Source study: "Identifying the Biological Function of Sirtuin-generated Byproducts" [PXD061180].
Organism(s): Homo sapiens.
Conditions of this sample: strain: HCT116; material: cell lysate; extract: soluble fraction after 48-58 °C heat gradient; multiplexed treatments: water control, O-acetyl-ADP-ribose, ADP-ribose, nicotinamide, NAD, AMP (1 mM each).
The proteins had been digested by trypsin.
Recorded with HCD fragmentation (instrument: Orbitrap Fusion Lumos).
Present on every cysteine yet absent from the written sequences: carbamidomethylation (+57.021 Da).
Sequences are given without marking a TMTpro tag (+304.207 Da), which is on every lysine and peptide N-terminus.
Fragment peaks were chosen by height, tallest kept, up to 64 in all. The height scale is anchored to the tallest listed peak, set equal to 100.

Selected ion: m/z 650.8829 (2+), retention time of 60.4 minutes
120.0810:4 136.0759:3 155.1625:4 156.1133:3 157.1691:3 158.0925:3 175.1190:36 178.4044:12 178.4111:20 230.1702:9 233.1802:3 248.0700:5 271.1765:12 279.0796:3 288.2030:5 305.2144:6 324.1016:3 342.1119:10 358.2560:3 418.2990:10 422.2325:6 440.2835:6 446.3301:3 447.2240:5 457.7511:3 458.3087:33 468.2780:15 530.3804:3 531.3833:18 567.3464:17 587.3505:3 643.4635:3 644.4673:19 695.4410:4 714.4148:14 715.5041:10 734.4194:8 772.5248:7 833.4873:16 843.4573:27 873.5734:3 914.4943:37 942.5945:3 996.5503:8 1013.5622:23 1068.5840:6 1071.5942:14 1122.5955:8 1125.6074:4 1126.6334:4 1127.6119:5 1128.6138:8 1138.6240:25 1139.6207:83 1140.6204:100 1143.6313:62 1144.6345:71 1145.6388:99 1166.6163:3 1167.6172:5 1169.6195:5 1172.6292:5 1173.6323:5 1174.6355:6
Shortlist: {"YVFEAVIR": "high, 99%"}
Calculated mass: 1299.7512 Da | Precursor error: +0.1 ppm | Source protein: Gigaxonin (GAN, Q9H2C0) | Residues: 194-201 | Measured neutral mass: 1299.751 Da | Residues whose order the peaks leave open: none
Labelled peaks:
120.08,Imm-F
136.08,Imm-Y
158.09,y1-NH3
175.12,y1
271.18,y2-NH3
288.20,y2
305.21,intact tag
440.28,a1
447.22,int VFEA
458.31,y4
468.28,b1
567.35,b2
587.35,y5
714.41,b3
734.42,y6
833.49,y7
843.46,b4
914.49,b5
1013.56,b6